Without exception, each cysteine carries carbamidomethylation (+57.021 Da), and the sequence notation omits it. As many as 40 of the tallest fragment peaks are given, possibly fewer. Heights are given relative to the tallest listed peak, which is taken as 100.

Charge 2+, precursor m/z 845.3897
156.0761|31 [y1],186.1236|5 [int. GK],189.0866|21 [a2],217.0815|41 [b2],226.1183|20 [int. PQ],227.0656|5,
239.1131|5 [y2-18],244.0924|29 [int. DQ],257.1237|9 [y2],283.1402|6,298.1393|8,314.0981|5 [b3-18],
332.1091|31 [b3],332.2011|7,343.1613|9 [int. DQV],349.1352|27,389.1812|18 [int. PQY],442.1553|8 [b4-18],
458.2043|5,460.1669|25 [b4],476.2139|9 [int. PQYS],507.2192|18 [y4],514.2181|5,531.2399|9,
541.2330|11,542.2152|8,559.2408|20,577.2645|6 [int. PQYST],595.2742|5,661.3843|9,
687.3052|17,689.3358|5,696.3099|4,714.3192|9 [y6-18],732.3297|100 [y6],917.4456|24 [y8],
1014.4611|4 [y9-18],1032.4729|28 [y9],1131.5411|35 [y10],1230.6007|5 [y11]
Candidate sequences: {"SEDQVVDGKPQYSTH": "99%"}
PTMs: none
Monoisotopic mass: 1688.7642 Da
Precursor error: +0.4 ppm
Backbone bonds with an ion: 10 of 14
Precursor neutral mass: 1688.765 Da
Specificity: one end was not made by the enzyme
Stretches of unproven order: S1-E2, G8-K9, P10-Q11, Y12-S13

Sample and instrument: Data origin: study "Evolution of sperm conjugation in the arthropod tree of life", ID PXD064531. Sample conditions: organism: Cuerna striata; material: spermatostyles (pooled from several males); extract: SDS-PAGE gel slice, in-gel tryptic digest; fraction: gel slice 4. Proteins were cut into peptides with trypsin. Instrument for these spectra: Orbitrap Fusion Lumos.